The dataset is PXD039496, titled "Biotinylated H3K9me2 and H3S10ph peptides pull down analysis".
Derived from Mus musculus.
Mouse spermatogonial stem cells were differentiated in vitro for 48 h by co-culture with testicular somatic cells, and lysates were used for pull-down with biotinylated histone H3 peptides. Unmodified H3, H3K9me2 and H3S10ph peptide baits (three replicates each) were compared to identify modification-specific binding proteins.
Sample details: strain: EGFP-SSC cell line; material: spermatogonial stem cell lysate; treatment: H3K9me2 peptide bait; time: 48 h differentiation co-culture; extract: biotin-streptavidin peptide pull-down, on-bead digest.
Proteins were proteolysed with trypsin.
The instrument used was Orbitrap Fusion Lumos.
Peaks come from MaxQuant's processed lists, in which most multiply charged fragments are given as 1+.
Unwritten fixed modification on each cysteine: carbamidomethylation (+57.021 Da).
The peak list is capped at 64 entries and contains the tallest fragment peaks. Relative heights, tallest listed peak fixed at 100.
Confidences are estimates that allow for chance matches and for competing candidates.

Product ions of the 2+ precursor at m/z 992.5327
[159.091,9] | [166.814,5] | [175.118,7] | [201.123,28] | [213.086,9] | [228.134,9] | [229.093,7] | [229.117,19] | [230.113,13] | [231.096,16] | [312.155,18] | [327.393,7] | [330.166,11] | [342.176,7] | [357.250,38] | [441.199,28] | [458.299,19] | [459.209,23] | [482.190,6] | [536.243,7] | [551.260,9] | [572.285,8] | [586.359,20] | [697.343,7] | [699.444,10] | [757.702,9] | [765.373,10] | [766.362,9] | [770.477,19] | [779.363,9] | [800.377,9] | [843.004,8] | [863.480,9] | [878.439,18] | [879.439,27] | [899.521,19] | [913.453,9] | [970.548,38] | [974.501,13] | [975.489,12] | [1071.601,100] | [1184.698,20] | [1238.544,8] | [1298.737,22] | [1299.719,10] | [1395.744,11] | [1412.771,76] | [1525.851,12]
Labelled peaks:
mz,ion
201.123,a2
213.086,internal TE-H2O
228.134,internal IN
229.093,internal NN
229.117,b2
230.113,internal QT
231.096,internal TE
312.155,b3-H2O
330.166,b3
342.176,internal INN
357.250,y3
441.199,b4-H2O
458.299,y4
459.209,b4
572.285,b5
586.359,y5
699.444,y6
770.477,y7
800.377,b7
899.521,y8
913.453,b8
970.548,y9
1071.601,y10
1184.698,y11
1298.737,y12
1395.744,y13-NH3
1412.771,y13
1525.851,y14
Suggested sequence: DITEINNLTAEAIQTPLK (0.99)
Monoisotopic mass: 1983.0524 Da | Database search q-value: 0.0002 | Protein: Borealin (Cdca8, Q8BHX3) | Residues: 92-109 | Residues whose order the peaks leave open: D1-I2, P16-K18